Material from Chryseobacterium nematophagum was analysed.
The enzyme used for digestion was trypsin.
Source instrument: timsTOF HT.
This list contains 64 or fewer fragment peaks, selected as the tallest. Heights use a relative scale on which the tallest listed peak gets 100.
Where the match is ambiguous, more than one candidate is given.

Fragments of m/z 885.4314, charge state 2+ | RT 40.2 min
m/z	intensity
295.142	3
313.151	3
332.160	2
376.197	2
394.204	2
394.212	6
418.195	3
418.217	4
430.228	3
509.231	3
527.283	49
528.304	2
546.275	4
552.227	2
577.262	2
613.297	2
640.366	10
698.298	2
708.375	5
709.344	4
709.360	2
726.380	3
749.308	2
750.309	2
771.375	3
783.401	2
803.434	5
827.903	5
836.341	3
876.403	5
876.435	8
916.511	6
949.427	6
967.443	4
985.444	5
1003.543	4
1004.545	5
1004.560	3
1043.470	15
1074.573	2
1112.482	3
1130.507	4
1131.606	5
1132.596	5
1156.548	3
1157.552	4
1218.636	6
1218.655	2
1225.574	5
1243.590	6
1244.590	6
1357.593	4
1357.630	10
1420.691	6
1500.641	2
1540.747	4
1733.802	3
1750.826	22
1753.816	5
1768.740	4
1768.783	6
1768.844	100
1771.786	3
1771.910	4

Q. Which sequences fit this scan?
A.
1. YSVSDSGASLYIPGEPK 99%

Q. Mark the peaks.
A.
mz,ion
332.160,b3-H2O
430.228,y4
527.283,y5
552.227,b5
640.366,y6
749.308,b8-H2O
803.434,y7
836.341,b9-H2O
876.435,precursor-H2O^2+
916.511,y8
949.427,b10-H2O
967.443,b10
1003.543,y9
1004.545,y9 iso1
1074.573,y10
1112.482,b11-H2O
1130.507,b11
1131.606,y11
1218.636,y12
1225.574,b12-H2O
1243.590,b12
1244.590,b12 iso1
1420.691,y14

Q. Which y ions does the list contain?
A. y4, y5, y6, y7, y8, y9, y10, y11, y12 and y14.

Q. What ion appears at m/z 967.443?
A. Assignment for m/z 967.443: b10, i.e. the first 10 residues (YSVSDSGASL), charge 1+.